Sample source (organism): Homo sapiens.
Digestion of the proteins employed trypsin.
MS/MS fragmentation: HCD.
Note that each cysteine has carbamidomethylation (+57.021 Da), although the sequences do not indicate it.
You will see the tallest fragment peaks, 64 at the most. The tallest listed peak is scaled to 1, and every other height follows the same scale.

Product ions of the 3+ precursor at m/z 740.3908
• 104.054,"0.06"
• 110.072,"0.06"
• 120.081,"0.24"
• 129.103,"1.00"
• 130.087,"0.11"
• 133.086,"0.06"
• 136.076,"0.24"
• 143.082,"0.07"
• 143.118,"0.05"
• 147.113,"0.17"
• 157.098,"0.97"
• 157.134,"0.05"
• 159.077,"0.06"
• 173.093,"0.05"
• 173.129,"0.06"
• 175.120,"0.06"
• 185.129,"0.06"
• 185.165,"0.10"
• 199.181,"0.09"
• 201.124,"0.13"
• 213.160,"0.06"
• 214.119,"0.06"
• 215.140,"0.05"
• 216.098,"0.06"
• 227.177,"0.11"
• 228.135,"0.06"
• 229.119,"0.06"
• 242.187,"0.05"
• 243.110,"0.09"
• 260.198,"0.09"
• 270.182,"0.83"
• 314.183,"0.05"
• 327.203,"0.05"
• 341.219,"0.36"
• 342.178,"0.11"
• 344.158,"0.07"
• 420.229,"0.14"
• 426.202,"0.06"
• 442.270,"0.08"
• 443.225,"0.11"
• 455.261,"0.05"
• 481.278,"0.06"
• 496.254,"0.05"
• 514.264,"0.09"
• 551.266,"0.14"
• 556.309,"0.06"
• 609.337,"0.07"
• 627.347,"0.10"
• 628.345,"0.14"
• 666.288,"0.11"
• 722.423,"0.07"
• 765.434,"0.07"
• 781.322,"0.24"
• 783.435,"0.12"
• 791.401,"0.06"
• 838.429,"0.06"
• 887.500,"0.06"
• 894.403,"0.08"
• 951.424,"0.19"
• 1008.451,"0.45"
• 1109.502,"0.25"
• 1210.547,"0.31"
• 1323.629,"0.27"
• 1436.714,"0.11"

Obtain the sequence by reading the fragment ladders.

Given a precursor m/z of 740.3908 and a charge of 3+, the neutral mass equals 2218.151 Da.

In the y series, reading runs from the C-terminus and begins at water plus a proton (19.018):
y1 147.113: +128.095 = K
y2 260.198: +113.085 = L/I
y3 420.229: +160.031 = C(+57.02)
y4 551.266: +131.037 = M
y5 666.288: +115.022 = D
y6 781.322: +115.034 = D
y7 894.403: +113.081 = L/I
y8 951.424: +57.021 = G
y9 1008.451: +57.027 = G
y10 1109.502: +101.051 = T
y11 1210.547: +101.045 = T
y12 1323.629: +113.082 = L/I
y13 1436.714: +113.085 = L/I
Subtract the last y ion from the whole peptide (MH+): 782.44 = a gap that this step does not resolve

b series, N-terminal end first, starting from the mass of a proton (1.007):
b ion 157.098: +156.091 = a mass that would fit R, or G + V
b ion 270.182: +113.084 = L/I
b ion 341.219: +71.037 = A
b ion 442.270: +101.051 = T
b ion 783.435: +341.165 = a gap that this step does not resolve

Result: [gap 156.091]LAT[gap 341.165]LLTTGGLDDMCLK, incomplete where a mass is shown. L = Leu or Ile.

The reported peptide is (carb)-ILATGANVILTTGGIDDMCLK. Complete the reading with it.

The gap of 156.091 is (carb)-I, calculated 156.090.
The gap of 341.165 is GANV, calculated 341.170.
Whole peptide: calculated 2218.134 Da, measured 2218.151.

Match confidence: 99%
Explained peaks: 147.113 -> y1 +K; 260.198 -> y2 +L; 420.229 -> y3 +C; 551.266 -> y4 +M; 666.288 -> y5 +D; 781.322 -> y6 +D; 894.403 -> y7 +I; 951.424 -> y8 +G; 1008.451 -> y9 +G; 1109.502 -> y10 +T; 1210.547 -> y11 +T; 1323.629 -> y12 +L; 1436.714 -> y13 +I; 157.098 -> b1 +(carb)-I; 270.182 -> b2 +L; 341.219 -> b3 +A; 442.270 -> b4 +T; 783.435 -> b8; 130.087 -> y1-NH3; 481.278 -> b5-H2O; 765.434 -> b8-H2O; 129.103 -> a1; 242.187 -> a2; 157.134 -> LA-CO internal; 159.077 -> TG internal; 173.093 -> AT internal; 185.129 -> LA internal; 185.165 -> VI-CO internal; 199.181 -> IL-CO internal; 201.124 -> ID-CO internal; 213.160 -> VI internal; 214.119 -> NV internal; 215.140 -> LT internal; 216.098 -> TGG internal; 227.177 -> IL internal; 228.135 -> GGI internal; 229.119 -> ID internal; 243.110 -> GAN internal; 327.203 -> NVI internal; 342.178 -> GANV internal; 344.158 -> TGAN internal; 104.054 -> M immonium